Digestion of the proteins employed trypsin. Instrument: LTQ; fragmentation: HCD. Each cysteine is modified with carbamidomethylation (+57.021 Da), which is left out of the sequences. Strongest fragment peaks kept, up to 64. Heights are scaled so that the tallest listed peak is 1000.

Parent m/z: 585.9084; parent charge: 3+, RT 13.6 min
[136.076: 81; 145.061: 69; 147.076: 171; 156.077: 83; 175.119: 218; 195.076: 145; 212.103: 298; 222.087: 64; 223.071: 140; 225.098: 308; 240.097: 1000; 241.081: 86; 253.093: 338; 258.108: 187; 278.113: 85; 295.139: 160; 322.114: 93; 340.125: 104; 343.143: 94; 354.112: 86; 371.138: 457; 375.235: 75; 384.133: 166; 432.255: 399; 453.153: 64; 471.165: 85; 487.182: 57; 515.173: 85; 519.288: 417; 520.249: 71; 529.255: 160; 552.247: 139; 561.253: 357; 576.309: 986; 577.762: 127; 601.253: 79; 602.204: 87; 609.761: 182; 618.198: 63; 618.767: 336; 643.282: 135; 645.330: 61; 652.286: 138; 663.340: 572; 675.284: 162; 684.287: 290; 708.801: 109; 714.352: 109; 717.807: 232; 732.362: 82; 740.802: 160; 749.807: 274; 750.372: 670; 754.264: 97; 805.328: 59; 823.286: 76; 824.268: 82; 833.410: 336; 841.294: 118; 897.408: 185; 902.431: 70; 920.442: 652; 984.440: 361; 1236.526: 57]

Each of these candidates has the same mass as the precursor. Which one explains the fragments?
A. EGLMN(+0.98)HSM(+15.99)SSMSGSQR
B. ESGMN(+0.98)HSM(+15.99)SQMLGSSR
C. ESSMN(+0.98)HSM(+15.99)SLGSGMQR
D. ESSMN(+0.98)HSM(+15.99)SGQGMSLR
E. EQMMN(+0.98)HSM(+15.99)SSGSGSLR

Answer: E
How many b and y ions match? 1 for A, 4 for B, 1 for C, 2 for D and 15 for E.

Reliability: very strong
Ion assignments:
- y(1), 175.119
- y(3), 375.235
- y(4), 432.255
- y(5), 519.288
- y(6), 576.309
- y(7), 663.340
- y(8), 750.372
- y(9), 897.408
- y(10), 984.440
- y(11)++, 561.253
- y(12), 1236.526
- y(12)++, 618.767
- y(13)++, 684.287
- y(14)++, 749.807
- b(2), 258.108
- y(7)-H2O, 645.330
- y(8)-H2O, 732.362
- y(9)-CH4SO, 833.410
- y(10)-CH4SO, 920.442
- y(11)-CH4SO++, 529.255
- y(11)-H2O++, 552.247
- y(12)-H2O++, 609.761
- y(13)-CH4SO++, 652.286
- y(13)-H2O++, 675.284
- y(14)-CH4SO++, 717.807
- y(14)-H2O++, 740.802
- y(15)-NH3++, 805.328
- b(2)-H2O, 240.097
- b(2)-NH3, 241.081
- b(3)-H2O, 371.138
- b(6)-H2O, 754.264
- b(7)-H2O, 841.294
- int. SG, 145.061
- int. HS, 225.098
- int. N(+0.98)H, 253.093
- int. N(+0.98)HS-H2O, 322.114
- int. N(+0.98)HS, 340.125
- int. MN(+0.98)H, 384.133
- int. MN(+0.98)HS, 471.165
- int. MMN(+0.98)H, 515.173